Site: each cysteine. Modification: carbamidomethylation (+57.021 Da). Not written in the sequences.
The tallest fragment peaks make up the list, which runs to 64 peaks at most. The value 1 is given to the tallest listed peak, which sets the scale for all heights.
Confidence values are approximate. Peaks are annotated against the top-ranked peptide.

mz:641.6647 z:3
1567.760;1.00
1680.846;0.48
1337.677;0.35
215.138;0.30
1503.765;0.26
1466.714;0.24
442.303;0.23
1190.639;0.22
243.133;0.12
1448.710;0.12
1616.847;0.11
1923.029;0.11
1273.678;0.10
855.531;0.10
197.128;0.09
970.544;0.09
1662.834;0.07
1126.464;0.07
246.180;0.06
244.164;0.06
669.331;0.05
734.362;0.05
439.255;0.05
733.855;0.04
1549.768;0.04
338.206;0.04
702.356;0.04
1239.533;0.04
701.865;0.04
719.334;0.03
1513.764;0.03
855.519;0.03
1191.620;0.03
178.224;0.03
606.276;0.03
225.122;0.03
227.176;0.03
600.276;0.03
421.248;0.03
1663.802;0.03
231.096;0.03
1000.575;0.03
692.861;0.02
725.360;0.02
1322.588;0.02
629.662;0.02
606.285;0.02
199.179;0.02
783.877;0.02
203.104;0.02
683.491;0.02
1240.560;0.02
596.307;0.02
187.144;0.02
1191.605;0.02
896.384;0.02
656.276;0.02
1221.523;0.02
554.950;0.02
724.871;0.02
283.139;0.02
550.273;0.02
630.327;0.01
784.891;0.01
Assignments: [(246.180, "y2 +VK"), (442.303, "y4 +PV"), (683.491, "y6 +KI"), (855.531, "y8 +GD"), (970.544, "y9 +D"), (1190.639, "y11 +GY"), (1337.677, "y12 +M(+15.99)"), (669.331, "y12 2+"), (1466.714, "y13 +E"), (733.855, "y13 2+"), (1567.760, "y14 +T"), (1680.846, "y15 +L"), (243.133, "b2 +EL"), (1273.678, "y12-CH4SO"), (1448.710, "y13-H2O"), (701.865, "y13-CH4SO 2+"), (725.360, "y13-NH3 2+"), (1503.765, "y14-CH4SO"), (1549.768, "y14-H2O"), (1616.847, "y15-CH4SO"), (1662.834, "y15-H2O"), (1663.802, "y15-NH3"), (225.122, "b2-H2O"), (338.206, "b3-H2O"), (439.255, "b4-H2O"), (215.138, "a2"), (197.128, "internal-PV"), (199.179, "internal-LL-CO"), (203.104, "internal-TE-CO"), (227.176, "internal-LL"), (231.096, "internal-TE"), (734.362, "y13 2+ M+1")]
ID: ELLTEM(+15.99)GYDGDKIPVVK
Certainty: firm, 99%
Modifications: oxidation on M6 | Molecular formula: C85H139N19O29S | Calculated mass: 1921.9707 Da | Precursor mass error: +0.8 ppm | Backbone bonds with an ion: 10 of 16 | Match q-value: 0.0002 | Order not shown by the fragments: E1-L2, G7-Y8, G10-D11, K12-I13, P14-V15, V16-K17

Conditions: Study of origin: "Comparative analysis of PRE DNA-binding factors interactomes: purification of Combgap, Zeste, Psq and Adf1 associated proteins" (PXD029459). Source organism: Drosophila melanogaster. Enzyme: trypsin. The mass spectrometer used for acquisition was Orbitrap Fusion Lumos.